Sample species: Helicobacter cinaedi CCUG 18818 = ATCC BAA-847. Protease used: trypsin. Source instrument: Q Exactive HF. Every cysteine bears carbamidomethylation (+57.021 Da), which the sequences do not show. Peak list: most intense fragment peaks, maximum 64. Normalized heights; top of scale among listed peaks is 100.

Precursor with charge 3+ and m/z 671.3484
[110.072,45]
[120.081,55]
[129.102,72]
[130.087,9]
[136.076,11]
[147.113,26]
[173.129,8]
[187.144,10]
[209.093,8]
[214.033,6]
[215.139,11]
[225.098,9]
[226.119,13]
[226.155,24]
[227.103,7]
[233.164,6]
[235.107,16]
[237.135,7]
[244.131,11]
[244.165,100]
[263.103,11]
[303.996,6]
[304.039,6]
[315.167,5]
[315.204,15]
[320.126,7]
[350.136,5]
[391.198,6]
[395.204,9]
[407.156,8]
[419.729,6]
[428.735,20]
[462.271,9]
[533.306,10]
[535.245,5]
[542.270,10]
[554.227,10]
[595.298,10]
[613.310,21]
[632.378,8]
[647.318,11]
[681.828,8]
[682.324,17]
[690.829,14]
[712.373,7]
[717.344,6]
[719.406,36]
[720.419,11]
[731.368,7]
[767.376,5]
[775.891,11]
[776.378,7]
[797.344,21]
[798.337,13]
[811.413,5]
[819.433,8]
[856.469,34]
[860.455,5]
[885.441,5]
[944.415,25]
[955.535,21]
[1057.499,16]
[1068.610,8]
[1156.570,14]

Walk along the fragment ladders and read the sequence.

The precursor m/z of 671.3484 at charge 3+ translates to a neutral mass of 2011.023 Da.

y ladder as read from the C-terminus, with water plus a proton (19.018) as the base:
y1 147.113: +128.095 = K
y2 244.165: +97.052 = P
y3 315.204: +71.039 = A
y4 462.271: +147.067 = F
y5 533.306: +71.035 = A
y6 632.378: +99.072 = V
y7 719.406: +87.028 = S
y8 856.469: +137.063 = H
y9 955.535: +99.066 = V
y10 1068.610: +113.075 = L/I
Step from the last y ion to MH+: 943.42 = an open gap

We read the b series from the N-terminus, starting from a proton (1.007):
b2 244.131: +243.124 = a gap that could be D + K, or R + S
b3 391.198: +147.067 = F
b5 535.245: +144.047 = a gap that could be G + S
b6 682.324: +147.079 = F
b7 797.344: +115.020 = D
b8 944.415: +147.071 = F
b9 1057.499: +113.084 = L/I
b10 1156.570: +99.071 = V

These singly charged ions give only part of the sequence: {243.124}F{144.047}FDFLVHSVAFAPK. L is written for L/I.

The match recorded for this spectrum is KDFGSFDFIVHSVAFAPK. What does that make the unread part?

- KD: calculated 243.122, observed 243.124
- GS: calculated 144.053, observed 144.047
Total: 2011.020 Da calculated, 2011.023 Da from the precursor.

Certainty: 99%
Fragment assignments:
110.072: Imm-H
120.081: Imm-F
129.102: y1-H2O
130.087: y1-NH3
147.113: y1
225.098: HS internal
226.119: b2-H2O
226.155: y2-H2O
227.103: b2-NH3
235.107: SF internal
237.135: VH internal
244.131: b2
244.165: y2
263.103: DF internal
315.204: y3
320.126: DFG internal
350.136: SFD internal
391.198: b3
395.204: HSVA internal
407.156: DFGS internal
419.729: y8-H2O^2+
428.735: y8^2+
462.271: y4
533.306: y5
535.245: b5
632.378: y6
647.318: b11^2+
681.828: b12-H2O^2+
682.324: b6
690.829: b12^2+
719.406: y7
731.368: b13-H2O^2+
767.376: b14-NH3^2+
775.891: b14^2+
797.344: b7
811.413: y15^2+
856.469: y8
944.415: b8
955.535: y9
1057.499: b9
1068.610: y10
1156.570: b10